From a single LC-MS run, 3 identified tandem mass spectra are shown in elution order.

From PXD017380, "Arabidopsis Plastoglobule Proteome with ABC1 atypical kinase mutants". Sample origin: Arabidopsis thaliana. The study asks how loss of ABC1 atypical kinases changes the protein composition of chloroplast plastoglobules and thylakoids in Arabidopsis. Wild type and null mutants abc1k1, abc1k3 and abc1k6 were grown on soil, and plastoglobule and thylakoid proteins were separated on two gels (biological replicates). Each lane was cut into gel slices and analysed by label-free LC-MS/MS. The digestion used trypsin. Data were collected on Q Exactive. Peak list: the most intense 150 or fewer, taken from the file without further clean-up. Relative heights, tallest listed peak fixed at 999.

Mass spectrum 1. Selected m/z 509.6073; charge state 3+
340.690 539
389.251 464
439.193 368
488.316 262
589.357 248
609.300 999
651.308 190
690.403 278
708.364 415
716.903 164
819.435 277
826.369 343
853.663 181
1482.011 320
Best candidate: TAHELGVETTVIEK 90%
Intensity explained: 51% | Neutral mass: 1525.800 Da
Assignments:
- 609.300: b6
- 708.364: b7
- 439.193: b4
- 690.403: y6
- 819.435: y7
- 589.357: y5

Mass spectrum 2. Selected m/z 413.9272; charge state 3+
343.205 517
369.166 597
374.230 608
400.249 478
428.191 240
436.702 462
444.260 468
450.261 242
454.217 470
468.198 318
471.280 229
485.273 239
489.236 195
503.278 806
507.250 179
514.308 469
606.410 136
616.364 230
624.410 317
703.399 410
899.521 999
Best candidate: LVKPVSLELGGK 90%
Intensity explained: 43% | Neutral mass: 1238.760 Da
Assignments:
- 899.521: y9
- 503.278: y5
- 514.308: y10^2+
- 703.399: y7
- 624.410: b6
- 450.261: y9^2+
- 485.273: y5-H2O
- 616.364: y6

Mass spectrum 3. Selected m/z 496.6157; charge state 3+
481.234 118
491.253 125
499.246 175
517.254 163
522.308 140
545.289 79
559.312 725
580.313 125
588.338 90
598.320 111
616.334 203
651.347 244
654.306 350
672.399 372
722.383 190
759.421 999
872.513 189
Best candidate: IVSSTGALSLSEVPK 90%
Intensity explained: 63% | Neutral mass: 1486.825 Da
Assignments:
- 759.421: y7
- 559.312: y5
- 672.399: y6
- 616.334: b7
- 872.513: y8
- 598.320: b7-H2O
- 588.338: a7
- 545.289: b6